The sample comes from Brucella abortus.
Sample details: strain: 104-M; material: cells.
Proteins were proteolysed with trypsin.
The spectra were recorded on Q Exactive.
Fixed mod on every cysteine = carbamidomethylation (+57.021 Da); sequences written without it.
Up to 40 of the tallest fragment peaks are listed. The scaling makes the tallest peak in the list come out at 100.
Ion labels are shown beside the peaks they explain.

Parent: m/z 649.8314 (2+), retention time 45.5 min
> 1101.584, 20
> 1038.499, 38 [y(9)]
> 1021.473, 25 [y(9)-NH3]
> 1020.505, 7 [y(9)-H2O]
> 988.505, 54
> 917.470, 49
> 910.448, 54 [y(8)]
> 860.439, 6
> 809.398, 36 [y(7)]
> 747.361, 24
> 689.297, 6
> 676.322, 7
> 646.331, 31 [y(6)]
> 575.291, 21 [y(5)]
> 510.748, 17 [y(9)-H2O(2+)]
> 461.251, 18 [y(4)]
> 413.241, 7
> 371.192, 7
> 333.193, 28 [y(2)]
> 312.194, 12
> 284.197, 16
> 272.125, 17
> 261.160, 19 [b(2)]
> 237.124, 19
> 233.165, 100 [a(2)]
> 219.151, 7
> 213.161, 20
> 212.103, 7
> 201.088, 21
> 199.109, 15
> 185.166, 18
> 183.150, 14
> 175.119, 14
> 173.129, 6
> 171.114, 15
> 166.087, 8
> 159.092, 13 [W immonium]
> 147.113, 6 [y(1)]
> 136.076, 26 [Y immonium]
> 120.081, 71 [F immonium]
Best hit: FIQTYANGAWK [very strong, 99%]
Chemical formula: C62H87N15O16
Calculated mass: 1297.6455 Da
Mass error: +2.1 ppm
Backbone bonds with an ion: 8 of 10
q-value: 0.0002
Another precursor seems to contribute: TPIAGLATVEGDR, charge 2, m/z 650.35; its peaks: y(1) 175.119, b(2) 199.109, b(3) 312.194, y(6) 676.322, y(7) 747.361, y(9) 917.470, y(10) 988.505, y(11) 1101.584